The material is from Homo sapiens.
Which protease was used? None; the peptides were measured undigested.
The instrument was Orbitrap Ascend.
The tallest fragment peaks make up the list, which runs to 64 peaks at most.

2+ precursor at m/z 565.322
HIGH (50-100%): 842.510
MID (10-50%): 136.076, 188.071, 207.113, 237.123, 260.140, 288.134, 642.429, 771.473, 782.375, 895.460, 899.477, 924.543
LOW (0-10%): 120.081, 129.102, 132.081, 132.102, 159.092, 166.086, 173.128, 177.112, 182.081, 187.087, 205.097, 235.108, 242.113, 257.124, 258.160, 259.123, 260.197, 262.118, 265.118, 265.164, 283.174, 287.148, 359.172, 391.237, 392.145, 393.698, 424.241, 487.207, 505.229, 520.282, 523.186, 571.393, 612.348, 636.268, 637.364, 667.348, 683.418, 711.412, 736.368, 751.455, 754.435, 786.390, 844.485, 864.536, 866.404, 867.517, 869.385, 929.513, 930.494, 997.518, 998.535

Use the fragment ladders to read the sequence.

The neutral mass of the precursor (m/z 565.322, 2+) is 1128.629 Da.

Beginning at water plus a proton (19.018), read the y ions from the C-terminus:
y1 132.102: +113.084 = L/I
y(n) 571.393: +439.291 = a gap that this step does not resolve
y(n) 642.429: +71.036 = A
y(n) 771.473: +129.044 = E
y(n) 842.510: +71.037 = A
End of the y ladder to MH+: 287.13 = a gap that may be M + R, or T + W (this step gives no order)

The b series is read from the N-terminus and starts from a proton (1.007):
b2 288.134: +287.127 = a gap that may be M + R, or T + W (this step gives no order)
b3 359.172: +71.038 = A
b(n) 786.390: +427.218 = a gap that this step does not resolve
b(n) 899.477: +113.087 = L/I
b(n) 998.535: +99.058 = V
From the end of the b ladder to the whole peptide (MH+, less water): 113.09 = L/I

Across the two ladders, b 786.390 to the complement of y 571.393: 227.14 = a gap that may be A + R, or L/I + N, or Q + V (this step gives no order)

Putting the steps together: [gap 287.127]AEA[gap 227.14]LVL. This is not a full sequence. Each L may be isoleucine.

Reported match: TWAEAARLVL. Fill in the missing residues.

TW accounts for the 287.127 gap (calc. 287.127).
AR accounts for the 227.14 gap (calc. 227.138).
The peptide's calculated mass is 1128.629 Da.

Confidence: 99%
Peak labels: y1 132.10; imm. W 159.09; a2 260.14; b2 288.13; b3 359.17; b7++ 393.70; y5 571.39; y6 642.43; y7 771.47; b7 786.39; y8 842.51; b8 899.48; b9 998.54